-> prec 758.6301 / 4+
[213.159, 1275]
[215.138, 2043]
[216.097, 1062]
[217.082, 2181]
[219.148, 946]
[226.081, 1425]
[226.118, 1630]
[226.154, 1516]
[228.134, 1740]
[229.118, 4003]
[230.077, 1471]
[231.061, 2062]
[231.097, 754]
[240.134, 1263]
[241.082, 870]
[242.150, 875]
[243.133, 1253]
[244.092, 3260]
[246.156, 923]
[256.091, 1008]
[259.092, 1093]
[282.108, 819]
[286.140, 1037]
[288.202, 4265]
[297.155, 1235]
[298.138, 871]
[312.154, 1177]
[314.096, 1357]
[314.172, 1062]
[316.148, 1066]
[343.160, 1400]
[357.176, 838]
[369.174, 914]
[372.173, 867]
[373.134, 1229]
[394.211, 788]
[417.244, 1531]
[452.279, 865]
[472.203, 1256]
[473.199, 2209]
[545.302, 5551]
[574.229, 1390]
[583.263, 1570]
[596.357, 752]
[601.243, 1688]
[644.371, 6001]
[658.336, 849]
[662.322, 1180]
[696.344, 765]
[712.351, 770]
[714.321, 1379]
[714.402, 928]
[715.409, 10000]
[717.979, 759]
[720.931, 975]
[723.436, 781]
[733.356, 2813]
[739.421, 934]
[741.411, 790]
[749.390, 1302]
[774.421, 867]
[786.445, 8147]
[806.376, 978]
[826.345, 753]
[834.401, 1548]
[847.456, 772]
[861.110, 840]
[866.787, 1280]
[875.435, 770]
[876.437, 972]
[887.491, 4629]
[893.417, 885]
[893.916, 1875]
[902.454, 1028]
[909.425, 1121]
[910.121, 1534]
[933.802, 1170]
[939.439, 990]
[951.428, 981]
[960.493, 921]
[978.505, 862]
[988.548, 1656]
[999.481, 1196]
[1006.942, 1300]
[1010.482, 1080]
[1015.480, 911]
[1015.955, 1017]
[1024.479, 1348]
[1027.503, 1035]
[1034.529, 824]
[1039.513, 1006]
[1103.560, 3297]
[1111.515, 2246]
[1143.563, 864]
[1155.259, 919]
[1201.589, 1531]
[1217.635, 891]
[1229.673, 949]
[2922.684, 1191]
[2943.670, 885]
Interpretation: DLNEELEALKSELEDSLDTTAAVQELR
Reliability: 99%
Modified residues: none
Chemical formula: C127H211N33O52
Share of listed intensity explained: 39%
Backbone bonds with an ion: 13 of 26
Observed mass: 3030.491 Da
Peak assignments: 229.118 (b2); 242.150 (internal AAV); 288.202 (y2); 298.138 (internal DSL-18); 314.172 (y5-17^2+); 316.148 (internal DSL); 343.160 (b3); 357.176 (internal LNE); 372.173 (internal EEL); 373.134 (internal NEE); 417.244 (y3); 472.203 (b4); 545.302 (y4); 601.243 (b5); 644.371 (y5); 714.321 (b6); 715.409 (y6); 786.445 (y7); 826.345 (b7-17); 887.491 (y8); 1103.560 (y10)

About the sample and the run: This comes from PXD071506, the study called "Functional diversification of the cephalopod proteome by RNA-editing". The study covers Homo sapiens and Doryteuthis pealeii. Proteolysis: trypsin. Peptides were fragmented with HCD and the spectra were recorded on Orbitrap Exploris 480.